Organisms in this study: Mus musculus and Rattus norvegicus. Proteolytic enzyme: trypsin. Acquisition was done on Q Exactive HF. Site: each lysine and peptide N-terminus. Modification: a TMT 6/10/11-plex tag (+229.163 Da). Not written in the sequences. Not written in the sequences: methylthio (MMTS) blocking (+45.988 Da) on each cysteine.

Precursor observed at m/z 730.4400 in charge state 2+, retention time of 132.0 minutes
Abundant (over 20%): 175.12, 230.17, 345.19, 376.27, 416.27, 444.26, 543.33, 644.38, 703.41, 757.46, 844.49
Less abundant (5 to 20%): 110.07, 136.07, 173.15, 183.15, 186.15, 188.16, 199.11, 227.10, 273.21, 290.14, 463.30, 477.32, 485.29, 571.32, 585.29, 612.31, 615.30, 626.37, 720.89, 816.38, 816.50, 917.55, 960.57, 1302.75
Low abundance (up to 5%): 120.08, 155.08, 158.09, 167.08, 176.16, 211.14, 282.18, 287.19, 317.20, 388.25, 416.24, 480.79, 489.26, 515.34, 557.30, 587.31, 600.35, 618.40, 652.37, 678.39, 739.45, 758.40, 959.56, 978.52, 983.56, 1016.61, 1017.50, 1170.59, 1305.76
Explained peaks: internal LP-CO 183.15; internal PE-CO 199.11; internal LP 211.14; internal PE 227.10; tag ion 230.17; a1 317.20; b1 345.19; y1 376.27; a2 416.27; b2 444.26; y2 477.32; a3 515.34; b3 543.33; b4-H2O 626.37; b4 644.38; y4 703.41; b5-H2O 739.45; b5 757.46; y5 816.50; y6 917.55; b7 983.56; y7 1016.61
Putative peptide: DVVTLPETK, 99%
Formula: C60[13C]8H116N12[15N]2O20
Explained intensity: 61%
Bond coverage: 7 of 8
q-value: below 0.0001
From protein: Microtubule-associated protein 4 (Map4, Q5M7W5)
Position in protein: 490-498
Protein's organism: Rattus norvegicus
Neutral mass: 1458.865 Da
Order taken from the database: P6-E7